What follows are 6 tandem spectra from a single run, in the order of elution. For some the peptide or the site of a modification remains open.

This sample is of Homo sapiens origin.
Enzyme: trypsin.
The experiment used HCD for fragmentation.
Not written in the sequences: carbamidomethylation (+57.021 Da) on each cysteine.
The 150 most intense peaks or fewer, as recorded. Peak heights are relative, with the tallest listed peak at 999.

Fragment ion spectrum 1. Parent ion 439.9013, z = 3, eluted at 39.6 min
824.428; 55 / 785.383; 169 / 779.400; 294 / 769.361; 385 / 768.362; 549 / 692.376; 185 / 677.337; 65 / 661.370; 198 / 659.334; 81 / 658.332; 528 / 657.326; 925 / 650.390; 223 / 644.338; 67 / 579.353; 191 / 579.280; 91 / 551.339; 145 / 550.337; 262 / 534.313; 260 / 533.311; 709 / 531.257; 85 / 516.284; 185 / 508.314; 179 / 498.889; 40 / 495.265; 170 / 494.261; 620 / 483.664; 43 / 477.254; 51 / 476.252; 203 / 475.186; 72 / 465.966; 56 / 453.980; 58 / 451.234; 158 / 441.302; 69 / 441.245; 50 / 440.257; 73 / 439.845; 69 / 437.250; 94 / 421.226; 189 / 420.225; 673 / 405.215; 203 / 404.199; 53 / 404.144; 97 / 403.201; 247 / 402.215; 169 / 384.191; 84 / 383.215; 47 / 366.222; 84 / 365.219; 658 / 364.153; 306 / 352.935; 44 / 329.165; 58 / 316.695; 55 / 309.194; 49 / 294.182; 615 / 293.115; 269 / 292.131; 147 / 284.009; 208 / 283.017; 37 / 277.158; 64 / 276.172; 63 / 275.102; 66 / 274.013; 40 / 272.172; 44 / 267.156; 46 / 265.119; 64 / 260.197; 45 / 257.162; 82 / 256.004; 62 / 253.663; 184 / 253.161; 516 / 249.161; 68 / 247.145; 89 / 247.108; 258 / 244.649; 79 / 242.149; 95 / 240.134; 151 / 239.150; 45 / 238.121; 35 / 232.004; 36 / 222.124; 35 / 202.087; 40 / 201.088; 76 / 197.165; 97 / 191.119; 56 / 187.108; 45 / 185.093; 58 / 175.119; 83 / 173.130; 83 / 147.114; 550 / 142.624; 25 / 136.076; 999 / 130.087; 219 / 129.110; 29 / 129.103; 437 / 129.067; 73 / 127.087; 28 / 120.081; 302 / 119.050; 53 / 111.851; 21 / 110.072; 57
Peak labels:
120.081,imm(F)
129.103,y1-H2O
130.087,y1-NH3
136.076,imm(Y)
147.114,y1
201.088,int. EA
239.150,b2-H2O
240.134,b2-NH3
242.149,int. IQ
257.162,b2
265.119,int. YE-CO
267.156,b4++
275.102,int. YE-H2O
276.172,y2-H2O
277.158,y2-NH3
292.131,int. QY
293.115,int. YE
294.182,y2
329.165,y5++
364.153,int. YEA
365.219,y3
366.222,y3 isotope
384.191,y6-H2O++
402.215,b3-H2O
403.201,b3-NH3
405.215,int. QYI
420.225,b3
421.226,b3 isotope
476.252,y4-H2O
477.254,y4-H2O isotope
494.261,y4
495.265,y4 isotope
516.284,b4-NH3
533.311,b4
534.313,b4 isotope
644.338,b5-NH3
657.326,y5
658.332,y5 isotope
659.334,y5 2nd isotope
661.370,b5
768.362,y6-NH3
769.361,y6-NH3 isotope
785.383,y6
824.428,b6
Sequence: KQYIQYEAFK, 99%
Bonds covered: 8 of 9

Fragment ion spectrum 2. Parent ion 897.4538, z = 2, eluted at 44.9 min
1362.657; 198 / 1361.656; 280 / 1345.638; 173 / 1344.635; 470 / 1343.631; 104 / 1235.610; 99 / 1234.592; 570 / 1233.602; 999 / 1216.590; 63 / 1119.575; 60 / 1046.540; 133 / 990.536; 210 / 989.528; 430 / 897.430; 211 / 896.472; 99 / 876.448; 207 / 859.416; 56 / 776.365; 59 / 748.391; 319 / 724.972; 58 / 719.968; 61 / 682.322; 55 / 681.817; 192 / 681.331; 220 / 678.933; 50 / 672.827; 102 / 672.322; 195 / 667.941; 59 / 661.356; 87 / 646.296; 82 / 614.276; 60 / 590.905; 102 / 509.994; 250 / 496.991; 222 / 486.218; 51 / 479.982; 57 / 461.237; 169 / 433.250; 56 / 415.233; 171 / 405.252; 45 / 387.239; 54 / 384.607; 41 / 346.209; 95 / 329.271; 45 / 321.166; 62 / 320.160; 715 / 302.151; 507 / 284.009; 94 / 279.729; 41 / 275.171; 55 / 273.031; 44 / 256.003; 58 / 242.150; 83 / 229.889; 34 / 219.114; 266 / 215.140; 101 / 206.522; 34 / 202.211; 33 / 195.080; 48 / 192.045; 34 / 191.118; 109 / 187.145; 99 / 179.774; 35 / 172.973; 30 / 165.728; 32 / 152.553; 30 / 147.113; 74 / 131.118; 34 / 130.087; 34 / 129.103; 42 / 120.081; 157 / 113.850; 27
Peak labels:
120.081,imm(F)
129.103,y1-H2O
130.087,y1-NH3
147.113,y1
187.145,int. TL-CO
191.118,a2
215.140,int. TL
219.114,b2
242.150,int. LQ
275.171,y2
302.151,b3-H2O
320.160,b3
321.166,b3 isotope
346.209,y3
405.252,a4
415.233,b4-H2O
433.250,b4
461.237,y4
486.218,int. LQN[Deamidated]E
661.356,y6
672.322,y12-H2O++
672.827,y12-H2O++ isotope
681.331,y12++
748.391,y7
859.416,y8-NH3
876.448,y8
989.528,y9
990.536,y9 isotope
1216.590,y11-NH3
1233.602,y11
1343.631,y12-H2O
1344.635,y12-NH3
1345.638,y12-NH3 isotope
1361.656,y12
1362.657,y12 isotope
Sequence: FATLQN[Deamidated]ELQSSLDAQK, 99%
Bonds covered: 12 of 15

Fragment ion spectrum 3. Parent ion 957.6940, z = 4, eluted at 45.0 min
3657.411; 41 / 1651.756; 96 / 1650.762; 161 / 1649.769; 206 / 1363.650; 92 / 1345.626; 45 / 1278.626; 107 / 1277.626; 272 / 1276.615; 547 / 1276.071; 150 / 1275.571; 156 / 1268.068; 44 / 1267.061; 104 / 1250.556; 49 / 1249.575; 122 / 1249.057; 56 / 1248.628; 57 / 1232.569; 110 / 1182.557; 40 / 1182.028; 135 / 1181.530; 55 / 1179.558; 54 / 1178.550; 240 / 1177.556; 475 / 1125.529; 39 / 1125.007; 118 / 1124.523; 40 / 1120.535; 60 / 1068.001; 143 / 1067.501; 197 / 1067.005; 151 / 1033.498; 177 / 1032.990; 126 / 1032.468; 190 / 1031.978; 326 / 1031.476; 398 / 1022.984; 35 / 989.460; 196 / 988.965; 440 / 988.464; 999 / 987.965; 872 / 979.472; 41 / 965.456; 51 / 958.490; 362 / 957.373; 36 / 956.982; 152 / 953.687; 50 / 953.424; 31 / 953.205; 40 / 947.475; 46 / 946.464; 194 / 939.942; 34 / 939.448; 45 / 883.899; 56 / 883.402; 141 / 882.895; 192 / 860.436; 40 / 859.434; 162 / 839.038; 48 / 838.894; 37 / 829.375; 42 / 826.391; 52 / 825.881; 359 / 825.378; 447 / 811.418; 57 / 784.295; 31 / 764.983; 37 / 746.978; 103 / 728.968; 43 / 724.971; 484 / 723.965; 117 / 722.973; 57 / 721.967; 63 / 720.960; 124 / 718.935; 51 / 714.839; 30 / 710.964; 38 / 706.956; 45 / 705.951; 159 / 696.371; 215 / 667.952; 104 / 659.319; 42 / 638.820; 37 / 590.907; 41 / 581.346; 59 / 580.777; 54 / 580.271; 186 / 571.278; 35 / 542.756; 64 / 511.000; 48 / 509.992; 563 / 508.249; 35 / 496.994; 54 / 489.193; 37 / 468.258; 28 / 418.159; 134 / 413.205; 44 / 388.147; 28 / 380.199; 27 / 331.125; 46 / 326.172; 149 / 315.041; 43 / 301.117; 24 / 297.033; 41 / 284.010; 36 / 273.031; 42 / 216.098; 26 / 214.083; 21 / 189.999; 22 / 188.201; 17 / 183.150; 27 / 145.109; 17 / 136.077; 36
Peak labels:
136.077,imm(Y)
301.117,int. NDA
326.172,int. PLD
331.125,int. TND
388.147,int. NDAS
413.205,int. SPLD
418.159,int. STND
825.378,y15++
825.881,y15++ isotope
882.895,y16++
883.402,y16++ isotope
883.899,y16++ 2nd isotope
939.448,y17++
939.942,y17++ isotope
953.205,prec-H2O++++
953.424,prec-NH3++++
965.456,y9
987.965,y18++
988.464,y18++ isotope
988.965,y18++ 2nd isotope
989.460,y18++ 3rd isotope
1022.984,y19-NH3++
1031.476,y19++
1031.978,y19++ isotope
1067.005,y20++
1067.501,y20++ isotope
1068.001,y20++ 2nd isotope
1124.523,y21++
1181.530,y22++
1182.028,y22++ isotope
1267.061,y24-NH3++
1275.571,y24++
1276.071,y24++ isotope
1649.769,y15
1650.762,y15 isotope
1651.756,y15 2nd isotope
Sequence: [Acetyl]-RGDVIDYSSSGVSTNDASPLDPITEEDEKSDQSGSK, 90%
Bonds covered: 10 of 35

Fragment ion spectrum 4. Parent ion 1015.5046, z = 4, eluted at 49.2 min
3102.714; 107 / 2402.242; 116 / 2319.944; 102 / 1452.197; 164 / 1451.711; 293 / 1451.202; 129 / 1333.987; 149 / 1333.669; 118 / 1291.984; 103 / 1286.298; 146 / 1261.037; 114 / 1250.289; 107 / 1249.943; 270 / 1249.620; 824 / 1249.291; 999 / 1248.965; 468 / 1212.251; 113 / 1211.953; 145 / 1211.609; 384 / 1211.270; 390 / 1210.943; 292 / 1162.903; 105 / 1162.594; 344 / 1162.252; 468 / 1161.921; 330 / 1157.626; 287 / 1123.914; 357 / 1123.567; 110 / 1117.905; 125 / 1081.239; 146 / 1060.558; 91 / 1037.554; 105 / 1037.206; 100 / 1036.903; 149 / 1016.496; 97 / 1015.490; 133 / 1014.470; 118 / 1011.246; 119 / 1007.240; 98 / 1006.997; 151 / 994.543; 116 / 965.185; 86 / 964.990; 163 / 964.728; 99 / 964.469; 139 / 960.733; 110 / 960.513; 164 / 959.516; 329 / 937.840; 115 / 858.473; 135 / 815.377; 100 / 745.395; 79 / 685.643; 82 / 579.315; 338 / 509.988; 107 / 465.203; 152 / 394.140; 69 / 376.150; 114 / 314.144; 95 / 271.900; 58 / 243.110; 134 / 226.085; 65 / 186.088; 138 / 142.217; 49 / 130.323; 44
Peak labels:
186.088,b2
314.144,b3
579.315,y10++
745.395,y6
858.473,y7
959.516,y8
960.513,y8 isotope
1036.903,y28+++
1060.558,y9
1123.567,y30+++
1157.626,y10
1161.921,y31+++
1162.252,y31+++ isotope
1162.594,y31+++ 2nd isotope
1210.943,y32+++
1211.270,y32+++ isotope
1211.609,y32+++ 2nd isotope
1211.953,y32+++ 3rd isotope
1248.965,y33+++
1249.291,y33+++ isotope
1249.620,y33+++ 2nd isotope
1451.202,b26++
1451.711,b26++ isotope
Sequence: ANQNFDEMEGIRETSQVILRPSSSPNPTTIQNENLK via the M+1 peak, 65%; else ANQNFDEMEGIRETSQVILRPSSSPN[Deamidated]PTTIQNENLK, 15%; else ANQN[Deamidated]FDEMEGIRETSQVILRPSSSPNPTTIQNENLK, 5%; else something else, 15%

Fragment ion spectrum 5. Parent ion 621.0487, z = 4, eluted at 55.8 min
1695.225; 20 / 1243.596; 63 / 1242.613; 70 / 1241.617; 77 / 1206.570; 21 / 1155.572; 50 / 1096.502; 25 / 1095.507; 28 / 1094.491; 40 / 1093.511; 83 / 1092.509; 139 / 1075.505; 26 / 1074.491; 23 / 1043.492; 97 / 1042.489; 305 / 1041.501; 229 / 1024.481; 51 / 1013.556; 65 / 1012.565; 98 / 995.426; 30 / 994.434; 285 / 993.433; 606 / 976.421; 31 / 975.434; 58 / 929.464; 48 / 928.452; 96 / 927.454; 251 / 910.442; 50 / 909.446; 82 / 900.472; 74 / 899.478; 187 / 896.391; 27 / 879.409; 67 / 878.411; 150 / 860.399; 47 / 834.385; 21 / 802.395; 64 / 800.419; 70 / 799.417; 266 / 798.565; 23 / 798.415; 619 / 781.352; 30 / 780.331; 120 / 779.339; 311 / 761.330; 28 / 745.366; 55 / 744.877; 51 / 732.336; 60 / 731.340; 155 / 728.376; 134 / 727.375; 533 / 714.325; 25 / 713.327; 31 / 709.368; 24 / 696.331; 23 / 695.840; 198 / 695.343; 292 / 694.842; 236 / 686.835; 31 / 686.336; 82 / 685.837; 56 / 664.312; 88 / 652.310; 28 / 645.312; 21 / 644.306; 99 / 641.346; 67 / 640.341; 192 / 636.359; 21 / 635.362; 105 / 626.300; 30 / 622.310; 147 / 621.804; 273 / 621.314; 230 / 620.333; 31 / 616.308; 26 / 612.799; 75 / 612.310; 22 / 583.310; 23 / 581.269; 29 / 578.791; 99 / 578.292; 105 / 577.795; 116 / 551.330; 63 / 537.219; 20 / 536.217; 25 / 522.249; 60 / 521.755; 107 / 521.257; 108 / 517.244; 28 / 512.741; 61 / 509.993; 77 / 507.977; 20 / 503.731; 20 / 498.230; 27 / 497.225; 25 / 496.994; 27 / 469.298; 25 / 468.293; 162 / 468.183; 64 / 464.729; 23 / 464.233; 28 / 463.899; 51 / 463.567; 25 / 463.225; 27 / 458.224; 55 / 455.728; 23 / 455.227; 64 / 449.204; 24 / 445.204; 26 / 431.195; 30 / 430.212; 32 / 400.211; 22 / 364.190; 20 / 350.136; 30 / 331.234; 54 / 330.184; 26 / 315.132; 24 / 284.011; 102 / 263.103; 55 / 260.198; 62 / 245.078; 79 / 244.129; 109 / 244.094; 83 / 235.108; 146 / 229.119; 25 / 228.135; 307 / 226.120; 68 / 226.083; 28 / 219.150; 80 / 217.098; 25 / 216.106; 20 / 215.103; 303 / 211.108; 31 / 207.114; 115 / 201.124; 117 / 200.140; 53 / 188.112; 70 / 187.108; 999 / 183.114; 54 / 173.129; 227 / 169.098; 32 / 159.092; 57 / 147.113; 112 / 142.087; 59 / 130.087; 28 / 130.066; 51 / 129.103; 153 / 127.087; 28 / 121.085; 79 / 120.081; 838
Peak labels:
120.081,imm(F)
121.085,imm(F) isotope
129.103,y1-H2O
130.087,y1-NH3
147.113,y1
159.092,imm(W)
173.129,int. SL-CO
183.114,int. SL-H2O
187.108,a2
188.112,a2 isotope
200.140,int. LN-CO
201.124,int. SL
207.114,int. SF-CO
215.103,b2
216.106,b2 isotope
217.098,int. SF-H2O
226.083,int. NE-H2O
228.135,int. LN
235.108,int. SF
244.094,int. NE
244.129,int. DK
260.198,y2
263.103,int. FD
315.132,int. NEA
331.234,y3
350.136,int. SFD
364.190,y7++
430.212,int. DKW
431.195,b7-NH3++
449.204,int. SFDV
455.227,y9-H2O++
455.728,y9-H2O++ isotope
458.224,b4
463.567,y13+++
463.899,y13+++ isotope
464.233,y13+++ 2nd isotope
468.293,y4
469.298,y4 isotope
497.225,b8++
512.741,y10-NH3++
517.244,int. DKWS
521.257,y10++
521.755,y10++ isotope
536.217,int. WSFD
537.219,int. WSFD isotope
577.795,y11++
578.292,y11++ isotope
578.791,y11++ 2nd isotope
612.310,y12-H2O++
612.799,y12-NH3++
616.308,a5
626.300,b5-H2O
640.341,y6
641.346,y6 isotope
644.306,b5
645.312,b5 isotope
685.837,y13-H2O++
686.336,y13-NH3++
686.835,y13-NH3++ isotope
694.842,y13++
695.343,y13++ isotope
695.840,y13++ 2nd isotope
709.368,y7-H2O
713.327,b6-H2O
714.325,b6-H2O isotope
727.375,y7
728.376,y7 isotope
731.340,b6
798.415,y8
799.417,y8 isotope
800.419,y8 2nd isotope
860.399,b7-H2O
878.411,b7
879.409,b7 isotope
909.446,y9-H2O
910.442,y9-H2O isotope
927.454,y9
928.452,y9 isotope
929.464,y9 2nd isotope
975.434,b8-H2O
976.421,b8-NH3
993.433,b8
994.434,b8 isotope
1024.481,y10-NH3
1041.501,y10
1074.491,b9-H2O
1092.509,b9
1093.511,b9 isotope
1241.617,y12
1242.613,y12 isotope
Sequence: DVDKWSFDVFSLNEASGDHALK via the M+1 peak, 80%; else DVDKWSFDVFSLN[Deamidated]EASGDHALK, 10%
A deamidated peptide is hard to tell from a heavier isotope of the unmodified one.

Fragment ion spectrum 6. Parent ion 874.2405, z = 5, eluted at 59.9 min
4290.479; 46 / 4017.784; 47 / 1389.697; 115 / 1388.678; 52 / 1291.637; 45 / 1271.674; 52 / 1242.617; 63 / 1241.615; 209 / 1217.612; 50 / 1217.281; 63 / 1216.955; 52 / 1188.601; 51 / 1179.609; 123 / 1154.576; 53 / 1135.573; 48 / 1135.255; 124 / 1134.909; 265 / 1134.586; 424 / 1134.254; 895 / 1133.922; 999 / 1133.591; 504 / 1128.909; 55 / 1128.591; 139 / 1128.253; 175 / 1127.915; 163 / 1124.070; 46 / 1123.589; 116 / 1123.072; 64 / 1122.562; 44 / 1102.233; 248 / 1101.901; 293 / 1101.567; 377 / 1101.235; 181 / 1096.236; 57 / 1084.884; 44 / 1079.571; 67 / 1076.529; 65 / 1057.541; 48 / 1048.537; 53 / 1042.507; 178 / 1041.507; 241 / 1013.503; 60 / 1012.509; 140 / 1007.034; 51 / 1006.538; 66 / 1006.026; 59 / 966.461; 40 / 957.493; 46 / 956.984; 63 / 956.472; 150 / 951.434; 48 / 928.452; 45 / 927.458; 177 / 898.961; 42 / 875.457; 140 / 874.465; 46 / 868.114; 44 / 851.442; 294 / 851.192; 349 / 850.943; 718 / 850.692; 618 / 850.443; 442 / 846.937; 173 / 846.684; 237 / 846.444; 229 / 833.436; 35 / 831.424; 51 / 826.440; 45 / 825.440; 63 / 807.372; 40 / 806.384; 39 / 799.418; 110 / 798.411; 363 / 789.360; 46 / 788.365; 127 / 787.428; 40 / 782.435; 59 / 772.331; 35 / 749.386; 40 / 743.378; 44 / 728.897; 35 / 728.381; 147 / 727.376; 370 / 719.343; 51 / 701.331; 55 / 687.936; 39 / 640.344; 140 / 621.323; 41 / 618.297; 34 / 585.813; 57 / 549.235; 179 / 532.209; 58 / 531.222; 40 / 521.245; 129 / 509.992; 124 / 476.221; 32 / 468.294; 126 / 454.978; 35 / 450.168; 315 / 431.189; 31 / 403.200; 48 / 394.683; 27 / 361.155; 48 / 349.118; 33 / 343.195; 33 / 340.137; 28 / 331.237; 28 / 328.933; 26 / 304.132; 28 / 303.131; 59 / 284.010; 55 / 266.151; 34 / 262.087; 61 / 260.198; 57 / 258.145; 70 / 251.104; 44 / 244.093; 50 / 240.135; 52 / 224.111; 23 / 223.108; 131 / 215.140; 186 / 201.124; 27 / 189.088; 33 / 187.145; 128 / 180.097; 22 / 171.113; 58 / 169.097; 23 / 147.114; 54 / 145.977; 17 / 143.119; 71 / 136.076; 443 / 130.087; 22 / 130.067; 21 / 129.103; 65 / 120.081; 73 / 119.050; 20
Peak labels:
120.081,imm(F)
129.103,y1-H2O
130.087,y1-NH3
136.076,imm(Y)
143.119,int. GL-CO
147.114,y1
169.097,int. PA
171.113,int. GL
189.088,b2
201.124,int. LS
223.108,int. SY-CO
224.111,int. SY-CO isotope
240.135,int. GLS-H2O
244.093,int. NE
251.104,int. SY
258.145,int. GLS
260.198,y2
262.087,int. NM[Oxidation]
266.151,int. PPA
303.131,b3
304.132,int. M[Oxidation]VG
331.237,y3
349.118,int. SNM[Oxidation]
361.155,int. NM[Oxidation]V
450.168,b4
468.294,y4
521.245,a5
531.222,b5-H2O
532.209,b5-NH3
549.235,b5
640.344,y6
701.331,b7-H2O
719.343,b7
727.376,y7
728.381,y7 isotope
788.365,b8-H2O
798.411,y8
799.418,y8 isotope
806.384,b8
927.458,y9
951.434,b9-H2O
1041.507,y10
1042.507,y10 isotope
1101.235,y30+++
1101.567,y30+++ isotope
1101.901,y30+++ 2nd isotope
1102.233,y30+++ 3rd isotope
1133.591,y31+++
1133.922,y31+++ isotope
1134.254,y31+++ 2nd isotope
1134.586,y31+++ 3rd isotope
1154.576,y11
1216.955,y33+++
1217.281,y33+++ isotope
1217.612,y33+++ 2nd isotope
1241.615,y12
1242.617,y12 isotope
1388.678,y13
Sequence: TSNM[Oxidation]VGLSYPPAVIEALKDVDKWSFDVFSLNEASGDHALK, 99%
Bonds covered: 20 of 39